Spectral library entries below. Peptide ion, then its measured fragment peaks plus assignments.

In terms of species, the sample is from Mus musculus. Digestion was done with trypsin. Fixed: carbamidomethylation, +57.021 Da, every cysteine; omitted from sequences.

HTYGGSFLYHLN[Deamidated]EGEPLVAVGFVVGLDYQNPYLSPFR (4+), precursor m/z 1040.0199
110.072 268 imm H
120.081 873 imm F
129.102 111
132.077 88
136.075 254 imm Y
143.117 95 internal-VA-CO
147.113 68
159.092 213
171.112 146 internal-VA
175.119 253 y1
183.149 122 internal-PL-CO
211.144 129 internal-PL
226.081 115
228.134 93 internal-AVG
233.127 74 internal-PY-CO
239.114 212 b2
243.109 143 internal-QN
261.122 75 internal-PY
286.138 69 internal-GLD
304.165 143 internal-VGF
310.211 125 internal-PLV
372.151 73
381.250 68 internal-PLVA
385.207 110 internal-VGLD
416.260 85
419.240 615 y3
506.272 932 y4
531.284 68
601.939 155 b16 3+
612.812 84
619.357 160 y5
621.818 88
639.631 78 b17 3+
645.332 163
672.325 68
672.657 268 b18 3+
695.350 134
696.331 268 b12 2+
716.368 390
729.357 97 b20 3+
748.365 112 b21 3+
760.853 100 b13 2+
782.408 86 y6
816.416 144
844.379 86
844.873 146 b15-H2O 2+
853.389 332
853.880 919 b15 2+
863.414 86 b8
879.473 645 y7
898.487 88
902.442 583
902.903 98
944.455 71
944.952 183
945.442 131
949.950 205 b17-H2O 2+
958.453 342
958.948 999 b17 2+
993.515 470 y8
994.505 429
994.986 90
999.464 111 b18-H2O 2+
1007.987 240
1008.484 668 b18 2+
1015.532 277
1026.520 141
1035.496 122
1043.507 266
1044.002 825 b19 2+
1053.016 113
1093.538 257 b20 2+
1113.557 78
1121.575 381 y9
1122.047 495 b21 2+
1123.035 216
1144.570 115
1146.583 87
1146.842 95
1181.584 83
1195.586 270 b22 2+
1196.069 155
1207.130 68
1242.627 99
1245.113 83 b23 2+
1258.600 187 b11-H2O
1284.638 291 y10
1294.643 105 b24 2+
1389.671 208
1399.668 339 y11
1400.671 363 y11 M+1
1512.756 130 y12
1513.737 114
1569.766 418 y13
1570.767 439 y13 M+1
1617.756 68
1668.819 171 y14
1669.852 185
1670.834 115
1706.761 94 b15
P(correct): 95%

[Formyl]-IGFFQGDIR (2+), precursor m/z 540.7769
101.071 15 imm Q
102.055 10
103.055 19
110.071 40
114.091 18 a1
116.071 10
120.081 999 imm F
129.102 72
130.086 13
136.076 52
142.086 19 b1
147.113 11
158.092 21 y1-NH3
159.091 11
165.102 41
175.119 117 y1
177.102 53
181.097 29 b2-H2O
185.165 13
186.123 11
197.128 21
199.108 45 b2
267.148 31
271.177 15 y2-NH3
276.134 31 internal-FQ
288.203 463 y2
300.171 55
301.114 10 internal-QGD
318.181 91 a3
328.166 26 b3-H2O
346.175 81 b3
368.194 18 y6 2+
369.178 10
403.231 11 y3
417.245 17
443.227 13 y4-NH3
448.181 14 internal-FQGD
460.251 127 y4
474.772 12
475.234 10 b4-H2O
512.325 13
529.272 26
530.335 16
531.771 19 p-H2O 2+
546.297 14
570.300 21 y5-H2O
571.283 59 y5-NH3
588.309 214 y5
657.330 15
700.343 32
718.356 15 y6-NH3
724.411 26
735.377 372 y6
741.426 11
756.403 13
771.454 11
772.452 16
837.489 11
838.487 12
869.482 13
870.487 13
882.446 29 y7
949.456 11
P(correct): 85%

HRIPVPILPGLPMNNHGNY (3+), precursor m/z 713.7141
101.071 88
102.055 61
110.072 198 imm H
120.081 248
127.087 60 internal-PG-CO
129.102 367
130.086 64
136.076 237 imm Y
143.118 48
147.113 139
155.081 641 internal-PG
157.133 61
159.091 51
169.133 76 internal-PV-CO
173.128 64
175.119 127
183.149 188 internal-IP-CO
185.128 36
187.144 60
197.129 56 internal-PV
201.123 45
211.144 199 internal-IP
212.536 37
215.139 111
217.134 34
226.118 34
240.171 142
244.165 54
260.196 38
268.166 350 internal-LPG
288.193 55
300.156 35
302.130 65
302.691 36
324.228 62 internal-PIL
328.720 36
336.718 88
350.668 46
350.716 821 b6 2+
363.201 35
372.191 61
393.261 285
407.259 646
449.805 99
463.800 281 b8 2+
473.694 170 y8 2+
490.202 117 y4
516.737 50
540.837 93 b10 2+
550.278 65
566.252 74
575.383 125
594.242 100 internal-PMNNH
598.768 46 y11-NH3 2+
603.373 634 b5
604.261 35
607.274 242 y11 2+
667.851 35
668.349 46
668.854 517
701.259 45 y6-NH3
718.287 117 y6
743.380 86
748.286 39
749.314 61
766.302 72
774.385 34
785.515 236 a7
807.445 52
811.423 34
812.524 65
813.512 639 b7
849.331 71 y7
861.407 96
880.430 42
888.952 56
889.418 64
898.598 484 a8
901.380 36
915.479 51
918.444 39
926.594 746 b8
928.374 57
929.358 165 y8-NH3
933.515 60
945.445 34
946.383 999 y8
948.378 51
1002.481 45
1032.479 43
1059.474 46 y9
1080.668 90 b10
1081.657 44
1099.540 105
1116.493 120 y10
1165.751 72
1193.737 37
1196.525 113 y11-NH3
1197.514 44
1213.542 534 y11
P(correct): 99%